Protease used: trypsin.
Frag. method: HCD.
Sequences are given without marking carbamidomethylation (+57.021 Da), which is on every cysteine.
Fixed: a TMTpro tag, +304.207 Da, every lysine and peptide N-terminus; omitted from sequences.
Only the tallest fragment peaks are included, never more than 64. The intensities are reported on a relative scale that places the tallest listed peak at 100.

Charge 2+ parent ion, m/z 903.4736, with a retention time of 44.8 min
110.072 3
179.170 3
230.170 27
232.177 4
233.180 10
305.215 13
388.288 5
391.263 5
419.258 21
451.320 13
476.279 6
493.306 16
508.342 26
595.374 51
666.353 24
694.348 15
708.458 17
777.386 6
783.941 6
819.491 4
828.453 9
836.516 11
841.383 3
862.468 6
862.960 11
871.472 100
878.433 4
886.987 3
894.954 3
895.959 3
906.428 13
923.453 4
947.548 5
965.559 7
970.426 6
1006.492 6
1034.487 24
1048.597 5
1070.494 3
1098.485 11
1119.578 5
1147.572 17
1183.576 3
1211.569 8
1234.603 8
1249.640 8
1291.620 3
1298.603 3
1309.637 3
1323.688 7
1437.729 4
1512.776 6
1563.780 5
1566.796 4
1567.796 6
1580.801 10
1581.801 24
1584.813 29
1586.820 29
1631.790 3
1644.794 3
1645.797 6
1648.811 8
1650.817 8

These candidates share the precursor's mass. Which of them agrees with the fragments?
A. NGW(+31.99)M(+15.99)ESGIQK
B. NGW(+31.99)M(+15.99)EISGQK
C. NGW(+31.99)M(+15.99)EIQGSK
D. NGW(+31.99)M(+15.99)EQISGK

Selected: D, NGW(+31.99)M(+15.99)EQISGK.

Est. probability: 90%
Assignments: cleaved tag = 305.215 | a1+ = 391.263 | b1+ = 419.258 | y1+ = 451.320 | b2+ = 476.279 | y2+ = 508.342 | y3+ = 595.374 | a3+ = 666.353 | b3+ = 694.348 | y4+ = 708.458 | b4-CH4SO+ = 777.386 | y5-NH3+ = 819.491 | y5+ = 836.516 | b4+ = 841.383 | precursor-CH4SO++ = 871.472 | precursor-NH3++ = 894.954 | b5-CH4SO+ = 906.428 | y6-H2O+ = 947.548 | y6+ = 965.559 | b5+ = 970.426 | b6-CH4SO+ = 1034.487 | y7-CH4SO+ = 1048.597 | a6+ = 1070.494 | b6+ = 1098.485 | b7-CH4SO+ = 1147.572 | a7+ = 1183.576 | b7+ = 1211.569 | b8-CH4SO+ = 1234.603 | b9-CH4SO+ = 1291.620 | b8+ = 1298.603 | y9-CH4SO+ = 1323.688